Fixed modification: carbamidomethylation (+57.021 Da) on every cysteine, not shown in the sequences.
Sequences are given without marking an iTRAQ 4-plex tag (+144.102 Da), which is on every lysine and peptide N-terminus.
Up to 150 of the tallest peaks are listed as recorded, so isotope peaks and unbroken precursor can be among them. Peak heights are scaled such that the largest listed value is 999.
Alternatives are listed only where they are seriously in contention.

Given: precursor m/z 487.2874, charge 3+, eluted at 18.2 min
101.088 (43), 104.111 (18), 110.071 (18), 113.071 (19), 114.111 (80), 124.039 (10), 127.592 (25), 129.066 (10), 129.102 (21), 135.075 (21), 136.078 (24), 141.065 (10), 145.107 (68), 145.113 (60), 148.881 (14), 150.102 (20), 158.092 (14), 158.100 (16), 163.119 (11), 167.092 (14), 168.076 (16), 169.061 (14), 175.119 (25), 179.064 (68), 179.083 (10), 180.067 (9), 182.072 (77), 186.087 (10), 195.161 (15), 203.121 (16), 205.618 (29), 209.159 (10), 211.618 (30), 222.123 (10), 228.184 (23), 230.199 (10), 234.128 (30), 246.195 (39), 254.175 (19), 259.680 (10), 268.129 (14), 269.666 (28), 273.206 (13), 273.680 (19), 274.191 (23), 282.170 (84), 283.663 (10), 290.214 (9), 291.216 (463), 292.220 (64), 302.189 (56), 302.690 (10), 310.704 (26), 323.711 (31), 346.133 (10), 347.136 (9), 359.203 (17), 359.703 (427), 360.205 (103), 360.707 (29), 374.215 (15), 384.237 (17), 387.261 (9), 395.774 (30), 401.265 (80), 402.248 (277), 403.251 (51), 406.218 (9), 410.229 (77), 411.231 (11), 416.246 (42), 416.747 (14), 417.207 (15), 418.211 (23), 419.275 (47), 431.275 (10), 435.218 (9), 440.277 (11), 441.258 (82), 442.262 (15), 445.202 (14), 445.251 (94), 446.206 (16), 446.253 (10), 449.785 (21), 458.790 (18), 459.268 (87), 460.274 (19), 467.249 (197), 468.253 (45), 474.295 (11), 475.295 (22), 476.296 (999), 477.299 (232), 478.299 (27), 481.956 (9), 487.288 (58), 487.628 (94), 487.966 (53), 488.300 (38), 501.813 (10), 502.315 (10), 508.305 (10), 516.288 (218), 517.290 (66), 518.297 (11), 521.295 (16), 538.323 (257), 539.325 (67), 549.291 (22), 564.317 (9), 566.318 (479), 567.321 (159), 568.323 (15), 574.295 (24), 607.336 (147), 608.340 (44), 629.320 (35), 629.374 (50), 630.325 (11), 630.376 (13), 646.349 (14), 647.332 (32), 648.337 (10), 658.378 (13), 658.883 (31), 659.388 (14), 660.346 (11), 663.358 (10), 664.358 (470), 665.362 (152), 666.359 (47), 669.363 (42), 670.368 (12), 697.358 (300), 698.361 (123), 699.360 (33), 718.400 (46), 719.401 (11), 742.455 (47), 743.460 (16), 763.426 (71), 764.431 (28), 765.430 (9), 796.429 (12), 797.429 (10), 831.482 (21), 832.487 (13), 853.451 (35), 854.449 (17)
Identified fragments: 175.119 [y1], 374.215 [y3], 445.251 [y4], 516.288 [y5], 629.374 [y6], 742.455 [y7], 209.159 [b1^2], 273.680 [b2^2], 302.189 [b3^2], 718.400 [b4], 359.703 [b4^2], 831.482 [b5], 416.246 [b5^2], 508.305 [b7^2], 158.092 [y1-NH3], 487.288 [parent^3], 114.111 [reporter], 302.690 [b3^2 M+1], 360.205 [b4^2 M+1], 360.707 [b4^2 M+2], 416.747 [b5^2 M+1], 446.253 [y4 M+1], 517.290 [y5 M+1], 518.297 [y5 M+2], 630.376 [y6 M+1], 719.401 [b4 M+1], 743.460 [y7 M+1], 832.487 [b5 M+1]
Peptide matches:
1. KEGDLIAAQAR (prob. 99%)
Mods: only the fixed ones; Calculated mass: 1458.8398 Da; Error: +0.4 ppm; Share of listed intensity explained: 18%; Neutral mass: 1458.840 Da; Stretches of unproven order: Q9-A10

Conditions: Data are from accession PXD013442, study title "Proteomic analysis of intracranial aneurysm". Sample from Homo sapiens. Sample conditions: material: brain vessel tissue; groups in itraq mix: control and three intracranial aneurysm subgroups (pooled). The proteins were cleaved with trypsin. MS/MS on LTQ Orbitrap, fragmentation by HCD.